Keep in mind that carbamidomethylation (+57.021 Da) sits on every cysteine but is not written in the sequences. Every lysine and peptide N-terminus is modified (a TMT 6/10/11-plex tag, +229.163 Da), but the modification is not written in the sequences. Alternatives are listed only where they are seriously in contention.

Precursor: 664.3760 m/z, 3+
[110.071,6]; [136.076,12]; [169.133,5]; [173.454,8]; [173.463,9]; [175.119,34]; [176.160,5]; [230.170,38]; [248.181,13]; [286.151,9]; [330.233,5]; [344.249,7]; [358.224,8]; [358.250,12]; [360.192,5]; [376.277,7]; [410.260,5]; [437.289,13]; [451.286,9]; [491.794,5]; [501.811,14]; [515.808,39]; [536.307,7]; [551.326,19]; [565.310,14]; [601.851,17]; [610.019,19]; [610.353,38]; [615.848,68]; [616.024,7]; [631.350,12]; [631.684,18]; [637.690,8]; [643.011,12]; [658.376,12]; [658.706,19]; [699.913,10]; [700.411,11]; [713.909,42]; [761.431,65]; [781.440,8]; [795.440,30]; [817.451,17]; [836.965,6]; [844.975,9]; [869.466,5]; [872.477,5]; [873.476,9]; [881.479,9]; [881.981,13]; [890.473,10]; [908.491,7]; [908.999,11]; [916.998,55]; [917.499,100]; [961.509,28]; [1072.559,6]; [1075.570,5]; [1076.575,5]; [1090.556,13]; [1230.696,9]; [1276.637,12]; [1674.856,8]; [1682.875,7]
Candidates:
1) QKWEAEPVYVQR (near certain)
Error: +1.0 ppm; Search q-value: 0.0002; Order not fixed by the main ion series: P7-V8
Assignments: 136.076: imm. Y; 175.119: y1; 230.170: intact tag; 286.151: y2-NH3; 330.233: a1; 358.250: b2++; 360.192: int PVY; 451.286: b3++; 515.808: b4++; 551.326: b5++; 565.310: y4; 615.848: b6++; 658.376: parent-H2O+++; 658.706: parent-NH3+++; 713.909: b8++; 761.431: y6; 795.440: b9++; 817.451: y11++; 844.975: b10++; 890.473: y7; 908.999: b11++; 961.509: y8; 1090.556: y9; 1230.696: b6; 1276.637: y10

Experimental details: The sample material stems from Homo sapiens. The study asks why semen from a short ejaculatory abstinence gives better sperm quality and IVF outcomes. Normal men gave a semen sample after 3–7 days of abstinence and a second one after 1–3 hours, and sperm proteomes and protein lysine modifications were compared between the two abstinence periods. Sample conditions: material: sperm from semen; clinical group: normal. The proteins were cleaved with trypsin. Tandem mass spectra were obtained on Orbitrap Fusion by means of HCD fragmentation.